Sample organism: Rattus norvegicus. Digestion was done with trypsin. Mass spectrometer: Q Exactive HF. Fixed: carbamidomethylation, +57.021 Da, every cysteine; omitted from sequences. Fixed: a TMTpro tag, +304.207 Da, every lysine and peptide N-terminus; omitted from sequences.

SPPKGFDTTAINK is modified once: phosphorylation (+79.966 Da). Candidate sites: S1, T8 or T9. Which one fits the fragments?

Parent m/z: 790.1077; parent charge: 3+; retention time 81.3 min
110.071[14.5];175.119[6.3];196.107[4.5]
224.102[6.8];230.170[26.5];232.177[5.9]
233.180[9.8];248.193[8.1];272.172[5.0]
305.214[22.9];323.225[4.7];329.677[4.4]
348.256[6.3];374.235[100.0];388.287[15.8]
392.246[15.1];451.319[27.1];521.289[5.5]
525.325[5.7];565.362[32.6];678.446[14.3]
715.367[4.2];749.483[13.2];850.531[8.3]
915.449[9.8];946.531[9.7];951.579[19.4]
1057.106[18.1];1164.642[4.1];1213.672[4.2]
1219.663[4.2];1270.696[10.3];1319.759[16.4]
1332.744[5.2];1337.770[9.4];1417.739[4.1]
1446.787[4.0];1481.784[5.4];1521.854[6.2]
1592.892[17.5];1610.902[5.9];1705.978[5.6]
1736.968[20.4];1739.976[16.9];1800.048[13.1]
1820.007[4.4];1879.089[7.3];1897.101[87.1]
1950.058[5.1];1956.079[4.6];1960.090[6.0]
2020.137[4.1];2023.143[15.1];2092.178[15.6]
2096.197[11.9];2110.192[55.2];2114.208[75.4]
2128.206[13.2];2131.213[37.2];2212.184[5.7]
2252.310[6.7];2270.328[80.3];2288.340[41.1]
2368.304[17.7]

Modification at S1 explains y6 at 951.579, y11 at 1800.048 and y12 at 1897.101; modification at T8 does not. The modification must be on S1, not on T9, to fit y6 at 951.579, y11 at 1800.048 and y12 at 1897.101. With the modification at S1, the peptide reads S(+79.97)PPKGFDTTAINK.

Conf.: 99%
Ion assignments:
mz,ion
305.214,cleaved tag
451.319,y1
565.362,y2
678.446,y3
749.483,y4
850.531,y5
946.531,int. PPKGFD
951.579,y6
1213.672,y8
1270.696,y9
1319.759,b7-H3PO4
1417.739,b7
1521.854,b9-H3PO4
1592.892,b10-H3PO4
1705.978,b11-H3PO4
1800.048,y11
1820.007,b12-H3PO4
1879.089,y12-H2O
1897.101,y12
2368.304,precursor